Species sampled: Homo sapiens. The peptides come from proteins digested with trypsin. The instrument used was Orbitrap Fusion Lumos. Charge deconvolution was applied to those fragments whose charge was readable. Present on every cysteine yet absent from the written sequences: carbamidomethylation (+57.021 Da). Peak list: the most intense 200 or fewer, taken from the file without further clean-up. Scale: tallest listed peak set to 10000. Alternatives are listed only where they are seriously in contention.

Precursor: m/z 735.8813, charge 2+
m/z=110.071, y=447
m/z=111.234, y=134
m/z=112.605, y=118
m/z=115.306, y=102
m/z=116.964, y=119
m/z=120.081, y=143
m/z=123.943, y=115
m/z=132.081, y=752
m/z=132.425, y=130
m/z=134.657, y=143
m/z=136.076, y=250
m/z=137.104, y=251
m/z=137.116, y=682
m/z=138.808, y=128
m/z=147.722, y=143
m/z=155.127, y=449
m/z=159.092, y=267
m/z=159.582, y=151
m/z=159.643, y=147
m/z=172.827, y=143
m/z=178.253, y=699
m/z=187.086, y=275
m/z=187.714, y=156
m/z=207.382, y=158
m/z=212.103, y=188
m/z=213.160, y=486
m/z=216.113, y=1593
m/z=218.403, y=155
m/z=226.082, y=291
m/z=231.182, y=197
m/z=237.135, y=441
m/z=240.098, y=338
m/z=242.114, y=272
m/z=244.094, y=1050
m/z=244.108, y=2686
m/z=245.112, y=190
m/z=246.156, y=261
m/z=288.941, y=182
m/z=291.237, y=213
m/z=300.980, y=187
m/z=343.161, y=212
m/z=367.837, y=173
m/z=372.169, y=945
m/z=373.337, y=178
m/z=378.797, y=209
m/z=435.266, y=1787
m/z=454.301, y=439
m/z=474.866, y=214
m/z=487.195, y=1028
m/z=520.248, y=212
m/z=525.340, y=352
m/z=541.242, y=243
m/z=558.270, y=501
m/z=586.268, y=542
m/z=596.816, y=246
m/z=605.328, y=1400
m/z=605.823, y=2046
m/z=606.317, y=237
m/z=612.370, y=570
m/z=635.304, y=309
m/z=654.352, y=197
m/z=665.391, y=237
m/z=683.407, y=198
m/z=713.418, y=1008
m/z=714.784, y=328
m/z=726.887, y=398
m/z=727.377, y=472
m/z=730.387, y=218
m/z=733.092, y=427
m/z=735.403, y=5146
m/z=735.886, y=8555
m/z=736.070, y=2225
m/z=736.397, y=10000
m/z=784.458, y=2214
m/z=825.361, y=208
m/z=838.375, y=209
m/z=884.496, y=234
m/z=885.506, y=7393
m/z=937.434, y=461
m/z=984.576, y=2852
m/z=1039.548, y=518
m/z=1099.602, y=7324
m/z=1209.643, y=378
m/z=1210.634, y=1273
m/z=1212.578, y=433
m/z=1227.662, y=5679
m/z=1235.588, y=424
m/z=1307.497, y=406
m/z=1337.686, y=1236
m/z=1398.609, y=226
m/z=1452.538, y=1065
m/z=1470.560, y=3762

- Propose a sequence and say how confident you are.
  GWQDVTATSAYK[Label:13C(6)15N(2)]K[Label:13C(6)15N(2)] 99%

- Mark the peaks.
  136.076,immonium Y
137.116,y1-18
155.127,y1
159.092,immonium W
216.113,a2
244.094,int(QD)
244.108,b2
245.112,b2+i
291.237,y2
343.161,int(QDV)
372.169,b3
454.301,y3
487.195,b4
525.340,y4
558.270,a5
586.268,b5
605.328,y11-18^2
605.823,y11-17^2
612.370,y5
713.418,y6
726.887,prec-18^2
727.377,prec-17^2
735.886,prec^2
784.458,y7
885.506,y8
984.576,y9
1099.602,y10
1209.643,y11-18
1210.634,y11-17
1227.662,y11

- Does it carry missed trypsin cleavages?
  None.

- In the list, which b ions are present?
  b2, b3, b4 and b5.

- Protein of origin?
  Tumor protein D52 (TPD52, P55327), residues 126 to 138.